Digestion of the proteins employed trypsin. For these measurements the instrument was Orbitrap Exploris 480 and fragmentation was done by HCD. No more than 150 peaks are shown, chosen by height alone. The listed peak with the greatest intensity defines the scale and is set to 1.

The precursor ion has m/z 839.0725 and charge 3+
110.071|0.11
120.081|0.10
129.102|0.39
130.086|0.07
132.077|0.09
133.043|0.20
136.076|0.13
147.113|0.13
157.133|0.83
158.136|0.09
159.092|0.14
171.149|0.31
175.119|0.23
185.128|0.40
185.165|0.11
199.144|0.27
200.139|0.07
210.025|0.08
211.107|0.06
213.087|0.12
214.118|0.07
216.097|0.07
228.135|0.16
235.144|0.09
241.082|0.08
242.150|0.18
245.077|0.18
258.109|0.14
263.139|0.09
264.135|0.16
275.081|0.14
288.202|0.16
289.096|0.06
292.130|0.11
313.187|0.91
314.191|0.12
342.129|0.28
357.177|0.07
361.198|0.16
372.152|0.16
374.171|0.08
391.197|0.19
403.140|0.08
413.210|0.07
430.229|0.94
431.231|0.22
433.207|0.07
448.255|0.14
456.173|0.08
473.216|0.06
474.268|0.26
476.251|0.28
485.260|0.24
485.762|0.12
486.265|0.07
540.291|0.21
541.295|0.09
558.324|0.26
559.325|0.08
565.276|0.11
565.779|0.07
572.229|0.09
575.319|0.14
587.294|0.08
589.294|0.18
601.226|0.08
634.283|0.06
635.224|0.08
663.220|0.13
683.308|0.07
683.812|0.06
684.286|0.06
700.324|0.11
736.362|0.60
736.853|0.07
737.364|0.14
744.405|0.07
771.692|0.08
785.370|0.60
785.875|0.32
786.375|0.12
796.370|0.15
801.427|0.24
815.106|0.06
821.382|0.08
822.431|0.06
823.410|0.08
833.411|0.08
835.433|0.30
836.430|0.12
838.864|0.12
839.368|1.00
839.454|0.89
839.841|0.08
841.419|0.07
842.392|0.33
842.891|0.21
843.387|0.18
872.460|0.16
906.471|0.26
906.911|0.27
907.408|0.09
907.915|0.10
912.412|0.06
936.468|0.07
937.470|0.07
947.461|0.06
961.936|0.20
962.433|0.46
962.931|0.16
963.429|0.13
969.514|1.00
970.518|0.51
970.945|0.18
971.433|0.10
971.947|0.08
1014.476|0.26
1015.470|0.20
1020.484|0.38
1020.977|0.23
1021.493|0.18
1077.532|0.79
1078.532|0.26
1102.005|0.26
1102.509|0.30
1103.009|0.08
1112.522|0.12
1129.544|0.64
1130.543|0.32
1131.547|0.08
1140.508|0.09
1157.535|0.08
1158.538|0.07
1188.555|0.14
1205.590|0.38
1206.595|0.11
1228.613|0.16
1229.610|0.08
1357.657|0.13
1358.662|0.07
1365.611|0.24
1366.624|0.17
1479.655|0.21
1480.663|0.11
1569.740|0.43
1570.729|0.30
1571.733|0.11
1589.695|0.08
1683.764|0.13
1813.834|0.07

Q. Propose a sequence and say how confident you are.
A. ALQYVQENPDEVC(cam)PAGWKPGEK - 90%

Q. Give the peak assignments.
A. y9 969.514 | y4 430.229 | b3 313.187 | a2 157.133 | y10 1129.544 | y14++ 785.370 | y9 M+1 970.518 | y17-NH3++ 962.433 | y14 1569.740 | b2 185.128 | y1-H2O 129.102 | y18++ 1020.484 | y15++ 842.392 | y14++ M+1 785.875 | y10 M+1 1130.543 | y19++ M+1 1102.509 | int PDE 342.129 | b4 476.251 | y16++ 906.911 | y19++ 1102.005 | y5 558.324 | y7 801.427 | y9++ 485.260 | y18++ M+1 1020.977 | y4 M+1 431.231 | int PAGWK 540.291 | y15++ M+1 842.891 | imm. C(cam) 133.043 | y17-H2O++ 961.936 | int QYV 391.197 | y15++ M+2 843.387 | int LQ 242.150 | y17++ 970.945 | int DE 245.077 | int QEN 372.152 | int VQ 228.135 | int QY-CO 264.135 | y11 1228.613 | y8 872.460 | y17-NH3++ M+1 962.931 | int QE 258.109 | a4 448.255 | b5 575.319 | imm. W 159.092 | y17-NH3++ M+2 963.429 | y15 1683.764 | imm. Y 136.076 | y12 1357.657 | y1 147.113 | y10-NH3 1112.522 | int PD 213.087 | y14++ M+2 786.375 | y9++ M+1 485.762 | b3 M+1 314.191 | int QY 292.130 | y10++ 565.276 | y16++ M+2 907.915 | int YV-CO 235.144 | y16++ M+1 907.408 | int YV 263.139 | int PAGWK M+1 541.295 | a2 M+1 158.136 | y19++ M+2 1103.009 | y10 M+2 1131.547 | y11 M+1 1229.610 | y20-NH3++ 1157.535 | int ENPD 456.173 | y5 M+1 559.325 | int PDEVC(cam) 601.226 | y9++ M+2 486.265 | y10++ M+1 565.779 | y12 M+1 1358.662 | y6 744.405 | int VQ-CO 200.139 | int VQE 357.177 | y13++ 736.853 | y1-NH3 130.086

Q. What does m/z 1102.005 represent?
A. m/z: 1102.005 | Ion: y19++ | Description: the last 19 residues (YVQENPDEVCPAGWKPGEK), charge 2+

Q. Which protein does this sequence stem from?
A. thioredoxin-dependent peroxiredoxin (LOC107948560, A0A1U8NKT4, Gossypium hirsutum), residues 228 to 249 (shared; other genes: 10).